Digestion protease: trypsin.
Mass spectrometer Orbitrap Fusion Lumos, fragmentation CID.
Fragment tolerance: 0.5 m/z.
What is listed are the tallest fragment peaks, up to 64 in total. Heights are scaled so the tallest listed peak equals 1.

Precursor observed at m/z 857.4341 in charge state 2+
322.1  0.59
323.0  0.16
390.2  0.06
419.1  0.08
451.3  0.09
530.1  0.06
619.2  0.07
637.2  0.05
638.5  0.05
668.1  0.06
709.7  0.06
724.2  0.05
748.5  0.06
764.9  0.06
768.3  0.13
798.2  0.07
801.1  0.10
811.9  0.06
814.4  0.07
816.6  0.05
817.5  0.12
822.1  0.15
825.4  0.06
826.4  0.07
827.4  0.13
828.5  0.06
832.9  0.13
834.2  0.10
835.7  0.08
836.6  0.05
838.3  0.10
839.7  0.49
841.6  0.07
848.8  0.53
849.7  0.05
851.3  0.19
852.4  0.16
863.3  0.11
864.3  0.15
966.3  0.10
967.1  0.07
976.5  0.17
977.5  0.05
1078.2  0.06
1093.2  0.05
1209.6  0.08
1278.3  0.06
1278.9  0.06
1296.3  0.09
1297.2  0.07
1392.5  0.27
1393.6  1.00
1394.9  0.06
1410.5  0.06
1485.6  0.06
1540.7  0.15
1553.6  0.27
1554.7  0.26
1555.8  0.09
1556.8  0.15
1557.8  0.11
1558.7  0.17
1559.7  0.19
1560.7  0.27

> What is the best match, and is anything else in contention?
(+304.21)-NSLEDLTAEDFR
Estimated confidence: secure
Alternative assignments: n/a

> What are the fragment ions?
322.1 y2, 419.1 b1, 637.2 y5, 748.5 b4, 834.2 y7-NH3, 851.3 y7, 863.3 b5, 966.3 y8, 976.5 b6, 977.5 b6+i, 1392.5 b10

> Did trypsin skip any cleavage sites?
Zero missed sites.

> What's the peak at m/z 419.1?
Assignment for m/z 419.1: b1, i.e. the first residue (N), charge 1+.

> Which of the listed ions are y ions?
y2, y5, y7 and y8.

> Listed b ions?
b1, b4, b5, b6 and b10.